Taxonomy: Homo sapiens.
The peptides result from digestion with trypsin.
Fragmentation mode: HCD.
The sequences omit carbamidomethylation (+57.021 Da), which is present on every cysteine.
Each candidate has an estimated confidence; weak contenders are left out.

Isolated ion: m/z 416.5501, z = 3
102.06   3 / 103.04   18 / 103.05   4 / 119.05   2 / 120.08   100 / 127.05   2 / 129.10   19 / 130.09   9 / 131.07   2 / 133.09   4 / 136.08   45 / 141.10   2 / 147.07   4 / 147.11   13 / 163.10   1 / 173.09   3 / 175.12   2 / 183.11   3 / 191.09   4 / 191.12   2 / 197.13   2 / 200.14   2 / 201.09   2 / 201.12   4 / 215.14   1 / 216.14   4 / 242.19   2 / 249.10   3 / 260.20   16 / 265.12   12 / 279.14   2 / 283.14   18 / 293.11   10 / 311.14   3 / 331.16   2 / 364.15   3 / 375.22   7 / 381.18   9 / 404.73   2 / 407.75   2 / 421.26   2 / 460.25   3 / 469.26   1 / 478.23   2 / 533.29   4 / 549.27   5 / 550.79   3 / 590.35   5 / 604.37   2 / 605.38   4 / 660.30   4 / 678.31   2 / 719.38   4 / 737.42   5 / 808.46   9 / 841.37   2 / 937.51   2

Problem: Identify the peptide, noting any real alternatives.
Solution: FYEAFSKN[+0.9840]LK
Est. probability: 99%

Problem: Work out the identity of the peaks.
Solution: 102.06: imm E, 120.08: imm F, 129.10: y1-H2O, 130.09: y1-NH3, 136.08: imm Y, 147.11: y1, 173.09: int EA-CO, 201.09: int EA, 216.14: int SK, 242.19: y2-H2O, 260.20: y2, 265.12: int YE-CO, 283.14: a2, 293.11: int YE, 311.14: b2, 331.16: int SKN[+0.9840], 364.15: int YEA, 375.22: y3, 404.73: y7(2+), 460.25: y8-H2O(2+), 469.26: y8(2+), 478.23: int FSKN[+0.9840], 550.79: y9(2+), 590.35: y5, 737.42: y6, 808.46: y7, 937.51: y8